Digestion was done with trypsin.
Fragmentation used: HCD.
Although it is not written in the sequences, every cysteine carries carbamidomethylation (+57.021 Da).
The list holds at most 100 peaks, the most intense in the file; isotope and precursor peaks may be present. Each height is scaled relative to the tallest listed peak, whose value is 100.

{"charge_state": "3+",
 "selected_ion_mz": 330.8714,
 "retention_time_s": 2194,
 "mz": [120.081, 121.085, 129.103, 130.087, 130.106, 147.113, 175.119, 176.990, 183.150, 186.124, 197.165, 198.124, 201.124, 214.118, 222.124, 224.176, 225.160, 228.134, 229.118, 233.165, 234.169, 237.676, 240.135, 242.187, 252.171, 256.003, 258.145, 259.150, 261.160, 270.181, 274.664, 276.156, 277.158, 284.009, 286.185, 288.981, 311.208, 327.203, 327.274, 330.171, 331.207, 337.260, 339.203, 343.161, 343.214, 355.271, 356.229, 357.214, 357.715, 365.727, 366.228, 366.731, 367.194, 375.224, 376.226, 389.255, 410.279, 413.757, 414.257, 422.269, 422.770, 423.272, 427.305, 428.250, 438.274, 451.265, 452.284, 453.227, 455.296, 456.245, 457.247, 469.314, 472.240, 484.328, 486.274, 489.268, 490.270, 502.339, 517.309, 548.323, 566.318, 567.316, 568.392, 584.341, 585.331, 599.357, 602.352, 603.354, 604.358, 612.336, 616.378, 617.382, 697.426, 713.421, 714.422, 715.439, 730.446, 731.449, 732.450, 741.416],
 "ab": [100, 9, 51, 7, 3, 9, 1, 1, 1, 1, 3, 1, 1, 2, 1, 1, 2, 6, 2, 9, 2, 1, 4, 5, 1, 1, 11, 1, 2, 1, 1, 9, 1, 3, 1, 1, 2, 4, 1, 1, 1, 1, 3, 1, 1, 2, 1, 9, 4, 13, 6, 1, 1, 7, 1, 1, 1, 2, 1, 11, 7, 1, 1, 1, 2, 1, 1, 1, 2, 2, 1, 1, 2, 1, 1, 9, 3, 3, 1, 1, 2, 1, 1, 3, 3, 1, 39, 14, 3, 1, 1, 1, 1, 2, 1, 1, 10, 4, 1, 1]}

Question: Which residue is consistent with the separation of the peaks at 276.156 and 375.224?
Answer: Observed difference: 99.068. Matching residue: valine (V). Residue mass: 99.068.

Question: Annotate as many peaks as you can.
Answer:
| m/z | ion |
|---|---|
| 147.11 | y1 +K |
| 276.16 | y2 +E |
| 375.22 | y3 +V |
| 489.27 | y4 +N |
| 602.35 | y5 +L |
| 730.45 | y6 +K |
| 365.73 | y6²⁺ |
| 422.27 | y7²⁺ +L |
| 261.16 | b2 +FL |
| 389.26 | b3 +K |
| 502.34 | b4 +L |
| 616.38 | b5 +N |
| 129.10 | y1-H2O |
| 130.09 | y1-NH3 |
| 258.15 | y2-H2O |
| 357.21 | y3-H2O |
| 472.24 | y4-NH3 |
| 584.34 | y5-H2O |
| 585.33 | y5-NH3 |
| 713.42 | y6-NH3 |
| 413.76 | y7-NH3²⁺ |
| 186.12 | b3-H2O²⁺ |
| 484.33 | b4-H2O |
| 599.36 | b5-NH3 |
| 233.17 | a2 |
| 201.12 | internal VE-CO |
| 214.12 | internal NV |
| 228.13 | internal LN |
| 229.12 | internal VE |
| 242.19 | internal LK |
| 327.20 | internal LNV |
| 343.16 | internal NVE |
| 355.27 | internal LKL |
| 356.23 | internal KLN |
| 455.30 | internal KLNV |
| 456.25 | internal LNVE |
| 469.31 | internal LKLN |
| 120.08 | imm. F |
| 121.09 | imm. F M+1 |
| 130.11 | y1-H2O M+1 |
| 234.17 | a2 M+1 |
| 259.15 | y2-H2O M+1 |
| 277.16 | y2 M+1 |
| 366.23 | y6²⁺ M+1 |
| 366.73 | y6²⁺ M+2 |
| 376.23 | y3 M+1 |
| 414.26 | y7-NH3²⁺ M+1 |
| 422.77 | y7²⁺ M+1 |
| 423.27 | y7²⁺ M+2 |
| 457.25 | internal LNVE M+1 |
| 490.27 | y4 M+1 |
| 603.35 | y5 M+1 |
| 604.36 | y5 M+2 |
| 617.38 | b5 M+1 |
| 714.42 | y6-NH3 M+1 |
| 731.45 | y6 M+1 |
| 732.45 | y6 M+2 |

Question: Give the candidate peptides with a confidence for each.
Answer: FLKLNVEK
Confidence: 99%
Other possibilities: none in contention

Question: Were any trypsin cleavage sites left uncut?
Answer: 1 skipped, after K3.

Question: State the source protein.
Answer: Thioredoxin domain-containing protein 9 (TXNDC9, O14530), residues 123 to 130.

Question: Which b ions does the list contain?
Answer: b2, b3, b4 and b5.

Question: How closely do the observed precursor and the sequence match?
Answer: Computed m/z 330.8709, giving +1.4 ppm error.